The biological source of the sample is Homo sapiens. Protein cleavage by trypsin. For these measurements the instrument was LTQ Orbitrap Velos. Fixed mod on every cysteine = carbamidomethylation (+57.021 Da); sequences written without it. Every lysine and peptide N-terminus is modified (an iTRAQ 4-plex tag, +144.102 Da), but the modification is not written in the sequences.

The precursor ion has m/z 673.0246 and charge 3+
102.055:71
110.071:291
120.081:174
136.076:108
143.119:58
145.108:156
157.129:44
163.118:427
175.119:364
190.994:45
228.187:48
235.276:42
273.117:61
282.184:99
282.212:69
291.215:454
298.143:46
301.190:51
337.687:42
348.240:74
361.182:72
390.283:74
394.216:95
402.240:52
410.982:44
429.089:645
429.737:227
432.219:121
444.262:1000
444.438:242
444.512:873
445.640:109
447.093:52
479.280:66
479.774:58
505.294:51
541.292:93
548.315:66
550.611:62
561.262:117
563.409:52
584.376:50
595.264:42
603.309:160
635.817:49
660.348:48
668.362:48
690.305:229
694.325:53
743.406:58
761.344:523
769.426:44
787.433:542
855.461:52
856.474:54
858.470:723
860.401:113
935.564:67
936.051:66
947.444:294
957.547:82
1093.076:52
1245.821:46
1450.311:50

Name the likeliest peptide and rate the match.
TIEDAIAVLSVAEEAADR (prob. 99%)

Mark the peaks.
858.470 b7, 787.433 b6, 761.344 y7, 175.119 y1, 947.444 y9, 690.305 y6, 603.309 b4, 145.108 whole tag, 432.219 y4, 561.262 y5, 957.547 b8, 361.182 y3, 102.055 imm. E, 273.117 y2-17, 769.426 b6-18

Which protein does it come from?
Coiled-coil domain-containing protein 124 (CCDC124, Q96CT7), residues 146 to 163.

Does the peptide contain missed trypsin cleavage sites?
No site was missed.

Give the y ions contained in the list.
y1, y3, y4, y5, y6, y7 and y9.

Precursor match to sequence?
The mass error is +1.1 ppm, as the calculated m/z is 673.0238.